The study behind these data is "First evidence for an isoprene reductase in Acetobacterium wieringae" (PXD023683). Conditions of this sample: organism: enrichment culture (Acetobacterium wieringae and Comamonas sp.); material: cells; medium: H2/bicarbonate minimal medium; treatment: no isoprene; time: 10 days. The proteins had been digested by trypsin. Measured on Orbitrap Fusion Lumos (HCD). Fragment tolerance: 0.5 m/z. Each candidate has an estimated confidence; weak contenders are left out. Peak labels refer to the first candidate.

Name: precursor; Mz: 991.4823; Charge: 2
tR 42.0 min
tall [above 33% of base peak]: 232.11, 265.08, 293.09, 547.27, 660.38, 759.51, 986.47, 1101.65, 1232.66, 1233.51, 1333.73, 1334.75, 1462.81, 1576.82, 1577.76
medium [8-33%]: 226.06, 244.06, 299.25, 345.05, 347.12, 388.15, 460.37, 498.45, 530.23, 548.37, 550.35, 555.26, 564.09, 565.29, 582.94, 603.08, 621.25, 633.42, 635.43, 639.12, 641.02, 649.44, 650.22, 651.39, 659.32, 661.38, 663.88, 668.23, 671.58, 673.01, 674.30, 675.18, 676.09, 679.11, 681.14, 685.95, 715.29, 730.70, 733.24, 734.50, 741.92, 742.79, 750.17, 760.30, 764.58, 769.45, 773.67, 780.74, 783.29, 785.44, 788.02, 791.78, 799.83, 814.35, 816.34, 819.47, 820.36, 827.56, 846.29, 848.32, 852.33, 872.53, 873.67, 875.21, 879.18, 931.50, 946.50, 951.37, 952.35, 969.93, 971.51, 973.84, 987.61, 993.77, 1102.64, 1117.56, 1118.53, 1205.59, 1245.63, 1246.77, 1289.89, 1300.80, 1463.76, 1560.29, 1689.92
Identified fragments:
232.11 → y2
265.08 → a2
293.09 → b2
347.12 → y3
388.15 → b3-H2O
460.37 → y4
530.23 → y5-NH3
547.27 → y5
548.37 → y5 isotope
621.25 → a5
649.44 → b5
660.38 → y6
661.38 → y6 isotope
733.24 → b6-NH3
759.51 → y7
872.53 → y8
873.67 → y8 isotope
986.47 → y9
987.61 → y9 isotope
1101.65 → y10
1102.64 → y10 isotope
1205.59 → b10-H2O
1232.66 → y11
1233.51 → y11 isotope
1333.73 → y12
1334.75 → y12 isotope
1462.81 → y13
1463.76 → y13 isotope
1576.82 → y14
1577.76 → y14 isotope
1689.92 → y15
Leading candidate: EYLNETMDNIVLSLDGR
Confidence: confident
Modifications: none | Monoisotopic mass: 1980.9463 Da | Backbone bonds with an ion: 14 of 16 | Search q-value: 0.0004 | Measured neutral mass: 1980.950 Da | Residues whose order the peaks leave open: E1-Y2, G16-R17